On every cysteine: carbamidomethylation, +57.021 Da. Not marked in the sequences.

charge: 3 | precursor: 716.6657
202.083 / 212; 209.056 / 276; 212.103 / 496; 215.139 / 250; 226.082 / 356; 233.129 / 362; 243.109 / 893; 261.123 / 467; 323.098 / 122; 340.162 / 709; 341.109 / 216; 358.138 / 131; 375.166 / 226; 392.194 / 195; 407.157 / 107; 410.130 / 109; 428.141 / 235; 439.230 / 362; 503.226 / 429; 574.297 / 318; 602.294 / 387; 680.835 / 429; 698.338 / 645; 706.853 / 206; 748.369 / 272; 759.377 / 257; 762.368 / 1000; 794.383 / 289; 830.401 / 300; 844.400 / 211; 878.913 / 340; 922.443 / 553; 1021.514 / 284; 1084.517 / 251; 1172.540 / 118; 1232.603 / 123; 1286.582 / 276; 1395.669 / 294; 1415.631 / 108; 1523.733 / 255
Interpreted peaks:
b12^2	762.368
y2-H2O	243.109
int PNQ	340.162
b11^2	698.338
int PN	212.103
b2	261.123
b4	503.226
b5	602.294
int PNQV	439.230
a2	233.129
a5	574.297
b11	1395.669
b12	1523.733
b8	1084.517
b3	375.166
int SN	202.083
b3-NH3	358.138
int DQY	407.157
Rank 1: YPNQVYYRPVDQYSNQN
Est. probability: 0.90
Formula: C96H134N26O31; Share of listed intensity explained: 58%; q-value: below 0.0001; Neutral mass: 2146.975 Da; Order taken from the database: Y1-P2, Y6-R8, P9-D11, Y13-N17

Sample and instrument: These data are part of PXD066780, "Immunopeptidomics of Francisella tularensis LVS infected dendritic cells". These peptides were analyzed without prior protease digestion. Instrument = Q Exactive.